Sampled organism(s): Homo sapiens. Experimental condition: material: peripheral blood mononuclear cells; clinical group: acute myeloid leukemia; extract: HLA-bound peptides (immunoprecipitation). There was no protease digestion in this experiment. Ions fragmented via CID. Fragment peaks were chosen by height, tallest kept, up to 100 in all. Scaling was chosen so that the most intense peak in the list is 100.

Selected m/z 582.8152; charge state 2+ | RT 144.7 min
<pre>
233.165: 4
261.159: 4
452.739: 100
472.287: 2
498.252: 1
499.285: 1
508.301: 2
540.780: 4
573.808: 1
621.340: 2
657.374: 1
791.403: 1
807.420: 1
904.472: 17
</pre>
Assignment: FLPWIRTTM - very strong, 99%
Modifications: none; Monoisotopic mass: 1163.6161 Da; Explained intensity: 94%; From protein: Cathepsin G (CTSG, P08311); Location: 234-242; Species: Homo sapiens; Neutral mass: 1163.616 Da; Stretches of unproven order: F1-L2, R6-M9
Assignments:
ion	m/z
y5	621.340
y6	807.420
y7	904.472
y7++	452.739
b2	261.159
b5	657.374
b8-H2O++	499.285
a2	233.165
prec-H2O++	573.808
internal-IRTT	472.287